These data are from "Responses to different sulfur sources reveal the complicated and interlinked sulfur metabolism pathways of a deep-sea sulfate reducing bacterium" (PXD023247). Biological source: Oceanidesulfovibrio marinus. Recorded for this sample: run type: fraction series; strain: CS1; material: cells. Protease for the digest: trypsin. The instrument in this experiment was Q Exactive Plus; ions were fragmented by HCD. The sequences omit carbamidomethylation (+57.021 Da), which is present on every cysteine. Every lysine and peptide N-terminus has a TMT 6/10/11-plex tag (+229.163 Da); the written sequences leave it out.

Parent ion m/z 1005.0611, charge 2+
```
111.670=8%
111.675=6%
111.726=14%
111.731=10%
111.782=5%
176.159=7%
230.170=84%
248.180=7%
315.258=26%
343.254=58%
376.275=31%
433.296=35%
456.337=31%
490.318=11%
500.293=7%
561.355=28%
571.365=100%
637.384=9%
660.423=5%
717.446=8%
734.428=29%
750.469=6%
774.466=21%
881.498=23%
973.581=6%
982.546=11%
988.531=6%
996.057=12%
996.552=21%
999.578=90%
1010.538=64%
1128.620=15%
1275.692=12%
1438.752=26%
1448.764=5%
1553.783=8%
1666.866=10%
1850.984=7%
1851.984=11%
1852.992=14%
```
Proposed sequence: IIDYFEPQGGVQGK
Confidence in the match: confident
Theoretical neutral mass: 2008.1035 Da | Error: +2.1 ppm | Share of listed intensity explained: 86% | Cleavages seen: 12 of 13 | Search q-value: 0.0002 | Species: Oceanidesulfovibrio marinus | Observed mass: 2008.108 Da
Peak assignments:
ion	m/z
whole tag	230.170
a1	315.258
b1	343.254
y1	376.275
y2	433.296
b2	456.337
y8 2+	500.293
y3	561.355
b3	571.365
y4	660.423
y5	717.446
b4	734.428
y6	774.466
b5	881.498
y8-NH3	982.546
precursor-H2O 2+	996.057
precursor-NH3 2+	996.552
y8	999.578
b6	1010.538
y9	1128.620
y10	1275.692
y11	1438.752
b11	1448.764
y12	1553.783
y13	1666.866